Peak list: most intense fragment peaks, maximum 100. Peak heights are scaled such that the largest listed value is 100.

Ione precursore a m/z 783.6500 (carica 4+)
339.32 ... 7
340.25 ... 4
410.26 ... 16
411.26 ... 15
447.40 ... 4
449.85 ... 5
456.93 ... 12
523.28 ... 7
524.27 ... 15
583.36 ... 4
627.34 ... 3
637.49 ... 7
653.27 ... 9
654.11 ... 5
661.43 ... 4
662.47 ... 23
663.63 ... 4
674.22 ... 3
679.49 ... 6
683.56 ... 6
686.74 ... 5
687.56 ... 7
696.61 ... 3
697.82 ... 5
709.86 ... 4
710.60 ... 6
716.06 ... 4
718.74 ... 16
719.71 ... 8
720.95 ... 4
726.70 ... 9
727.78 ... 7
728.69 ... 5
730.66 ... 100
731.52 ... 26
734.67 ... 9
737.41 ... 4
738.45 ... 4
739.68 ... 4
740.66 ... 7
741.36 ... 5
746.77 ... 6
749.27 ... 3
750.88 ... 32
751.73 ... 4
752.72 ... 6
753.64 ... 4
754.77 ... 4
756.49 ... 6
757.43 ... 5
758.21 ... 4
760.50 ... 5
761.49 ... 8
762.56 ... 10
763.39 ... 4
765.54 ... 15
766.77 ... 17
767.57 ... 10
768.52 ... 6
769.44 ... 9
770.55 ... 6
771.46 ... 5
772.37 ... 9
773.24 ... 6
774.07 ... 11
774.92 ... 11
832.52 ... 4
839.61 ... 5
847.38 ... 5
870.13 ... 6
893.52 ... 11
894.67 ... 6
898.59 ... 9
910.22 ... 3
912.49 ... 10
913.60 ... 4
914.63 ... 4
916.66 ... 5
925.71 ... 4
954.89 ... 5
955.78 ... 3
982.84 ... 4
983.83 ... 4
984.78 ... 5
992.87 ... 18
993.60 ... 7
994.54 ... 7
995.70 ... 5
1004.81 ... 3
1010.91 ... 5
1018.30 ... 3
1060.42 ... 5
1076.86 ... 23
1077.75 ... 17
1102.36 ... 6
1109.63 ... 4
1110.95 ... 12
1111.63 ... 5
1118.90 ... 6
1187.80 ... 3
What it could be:
1) ALSDHHVYLEGTLLKPNMVTPGHAC[Propionamide]TQK: 0.65
2) other: 0.35
What each peak is: 456.93 y8++; 524.27 b5; 661.43 b6; 662.47 b12++; 760.50 b7; 912.49 y8; 913.60 y8 iso1; 1110.95 b20++

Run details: The sample was obtained from Mus musculus. Sample conditions: run type: fraction series; material: brain; extract: whole proteome, in-gel tryptic digest; fraction: 9. The sample was digested using trypsin. MS/MS on LTQ Orbitrap, fragmentation by CID. Fragment tolerance: 0.5 m/z.